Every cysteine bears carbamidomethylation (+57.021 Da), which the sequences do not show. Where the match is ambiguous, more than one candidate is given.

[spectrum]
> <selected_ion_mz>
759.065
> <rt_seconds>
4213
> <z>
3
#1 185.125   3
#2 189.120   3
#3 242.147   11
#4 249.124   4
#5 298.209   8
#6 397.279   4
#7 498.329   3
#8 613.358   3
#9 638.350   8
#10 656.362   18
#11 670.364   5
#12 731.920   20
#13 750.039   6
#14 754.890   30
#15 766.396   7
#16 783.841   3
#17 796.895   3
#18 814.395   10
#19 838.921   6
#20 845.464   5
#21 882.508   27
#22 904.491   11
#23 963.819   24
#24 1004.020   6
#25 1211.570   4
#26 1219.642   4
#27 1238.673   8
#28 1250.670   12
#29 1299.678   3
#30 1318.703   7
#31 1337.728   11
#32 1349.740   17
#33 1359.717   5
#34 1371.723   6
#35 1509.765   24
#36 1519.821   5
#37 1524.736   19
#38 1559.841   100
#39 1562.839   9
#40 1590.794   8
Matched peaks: y12++ at 670.36, b15-NH3+ at 1524.74
Possible identities:
1. AVVPIMTHSLQYGSGIFEGIR: 0.60
2. DPSRQKSPSVENLEVAYISR: 0.05
3. none of these: 0.35
Neutral mass: 2274.173 Da

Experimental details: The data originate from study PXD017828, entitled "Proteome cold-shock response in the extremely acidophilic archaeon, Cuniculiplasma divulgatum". Source species: Cuniculiplasma divulgatum. Conditions of this sample: strain: S5 (JCM 30642T); material: cells; medium: modified DSMZ medium 88. Proteins were cut into peptides with trypsin.